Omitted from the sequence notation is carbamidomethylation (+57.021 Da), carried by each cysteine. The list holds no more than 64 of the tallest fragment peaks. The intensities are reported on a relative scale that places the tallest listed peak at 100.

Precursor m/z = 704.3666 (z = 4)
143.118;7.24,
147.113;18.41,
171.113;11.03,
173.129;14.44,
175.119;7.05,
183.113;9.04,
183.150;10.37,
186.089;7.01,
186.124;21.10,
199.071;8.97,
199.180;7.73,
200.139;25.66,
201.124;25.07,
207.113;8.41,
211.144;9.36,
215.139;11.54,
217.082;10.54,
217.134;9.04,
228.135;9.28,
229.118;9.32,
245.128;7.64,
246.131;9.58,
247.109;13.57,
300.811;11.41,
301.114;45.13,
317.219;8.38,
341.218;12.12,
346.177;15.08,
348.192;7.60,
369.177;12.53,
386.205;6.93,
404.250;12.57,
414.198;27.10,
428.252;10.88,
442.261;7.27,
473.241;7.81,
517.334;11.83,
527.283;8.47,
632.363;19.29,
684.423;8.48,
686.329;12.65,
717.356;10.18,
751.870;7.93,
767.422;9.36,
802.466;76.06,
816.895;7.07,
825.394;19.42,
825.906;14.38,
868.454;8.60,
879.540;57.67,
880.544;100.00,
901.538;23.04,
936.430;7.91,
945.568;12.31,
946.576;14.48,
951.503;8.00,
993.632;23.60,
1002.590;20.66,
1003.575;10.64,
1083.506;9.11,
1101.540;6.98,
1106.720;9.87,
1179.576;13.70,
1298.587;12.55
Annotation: y8 = 802.466; y2-H2O = 200.139; y2-NH3 = 201.124; y9 = 901.538; b2 = 186.124; y10 = 1002.590; b15^2+ = 825.394; y6 = 632.363; y1 = 147.113; y4 = 404.250; y5 = 517.334; b13^2+ = 717.356; y3 = 317.219; b14-H2O^2+ = 751.870; y9-H2O^2+ = 442.261; b15-NH3^2+ = 816.895
Likeliest peptide: GKPILHFM(+15.99)GTSTFSEYTVVADISVAK
Estimated confidence: 90%
Modified residues: oxidation on M8
Error: +2.2 ppm
Explained intensity: 31%
Bond coverage: 11 of 25
Measured neutral mass: 2813.437 Da
Residues whose order the peaks leave open: G1-K2, P3-F13, S14-E15, V19-A20, V24-A25

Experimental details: Sample from Rattus norvegicus. Sample details: strain: Sprague-Dawley; material: liver; treatment: none (standard diet alone); dose: 0 mg/kg body weight; medium: standard diet; time: 12 weeks. Proteolytic enzyme: trypsin. Instrument: Q Exactive (fragmentation by HCD).